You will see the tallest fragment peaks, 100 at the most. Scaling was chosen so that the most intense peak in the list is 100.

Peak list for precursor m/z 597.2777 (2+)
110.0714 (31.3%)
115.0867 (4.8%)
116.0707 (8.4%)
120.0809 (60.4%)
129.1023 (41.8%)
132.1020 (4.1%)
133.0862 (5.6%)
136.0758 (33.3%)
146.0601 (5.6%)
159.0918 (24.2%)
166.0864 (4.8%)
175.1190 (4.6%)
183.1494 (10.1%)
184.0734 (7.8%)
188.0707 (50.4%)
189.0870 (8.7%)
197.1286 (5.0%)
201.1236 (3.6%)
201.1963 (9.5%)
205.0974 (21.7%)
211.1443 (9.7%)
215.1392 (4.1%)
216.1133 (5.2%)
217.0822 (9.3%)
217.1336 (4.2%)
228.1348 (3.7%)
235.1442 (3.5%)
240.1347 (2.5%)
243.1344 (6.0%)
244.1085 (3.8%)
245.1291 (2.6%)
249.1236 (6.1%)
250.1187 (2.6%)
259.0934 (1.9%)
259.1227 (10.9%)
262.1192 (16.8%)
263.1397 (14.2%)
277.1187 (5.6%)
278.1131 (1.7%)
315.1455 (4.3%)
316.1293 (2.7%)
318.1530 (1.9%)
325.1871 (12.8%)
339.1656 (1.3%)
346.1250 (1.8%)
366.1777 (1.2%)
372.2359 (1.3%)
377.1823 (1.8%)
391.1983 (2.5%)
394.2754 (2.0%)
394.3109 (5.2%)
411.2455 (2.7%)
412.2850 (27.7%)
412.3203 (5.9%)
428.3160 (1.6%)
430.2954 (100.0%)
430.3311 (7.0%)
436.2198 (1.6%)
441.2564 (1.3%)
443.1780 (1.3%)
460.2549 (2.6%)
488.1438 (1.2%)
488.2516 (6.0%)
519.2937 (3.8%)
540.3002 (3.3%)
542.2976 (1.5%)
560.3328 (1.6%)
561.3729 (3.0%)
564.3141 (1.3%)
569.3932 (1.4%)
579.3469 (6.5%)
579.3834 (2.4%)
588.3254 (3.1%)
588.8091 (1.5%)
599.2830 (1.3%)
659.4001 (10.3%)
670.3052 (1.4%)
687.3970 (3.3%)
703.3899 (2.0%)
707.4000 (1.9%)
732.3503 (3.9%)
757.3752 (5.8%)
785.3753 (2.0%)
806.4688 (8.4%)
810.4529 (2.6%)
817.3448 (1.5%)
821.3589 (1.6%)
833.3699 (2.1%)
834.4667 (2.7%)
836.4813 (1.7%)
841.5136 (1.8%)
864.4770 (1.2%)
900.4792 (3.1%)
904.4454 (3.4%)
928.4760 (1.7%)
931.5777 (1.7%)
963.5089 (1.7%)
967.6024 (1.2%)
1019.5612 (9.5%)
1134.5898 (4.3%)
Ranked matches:
#1 SEEPLNYVGW, very strong, 99%
Bond coverage: 7 of 9 | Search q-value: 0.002 | Species: Homo sapiens | Precursor neutral mass: 1192.541 Da
Peak assignments:
mz,ion
136.0758,imm Y
159.0918,imm W
205.0974,y1+
262.1192,y2+
217.0822,b2+
189.0870,a2+
244.1085,y2-H2O+
833.3699,b7+
346.1250,b3+
670.3052,b6+
443.1780,b4+

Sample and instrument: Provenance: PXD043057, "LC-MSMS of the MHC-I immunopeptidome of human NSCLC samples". Origin (species): Homo sapiens. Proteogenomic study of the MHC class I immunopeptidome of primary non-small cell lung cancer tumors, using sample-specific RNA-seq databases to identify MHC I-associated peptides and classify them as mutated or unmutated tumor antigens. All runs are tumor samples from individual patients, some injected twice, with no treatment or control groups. Experimental condition: material: lung tumor tissue; clinical group: non-small cell lung carcinoma; extract: MHC class I immunoprecipitation (W6/32), eluted peptides. Protease: none. The measurements were made on orbitrap.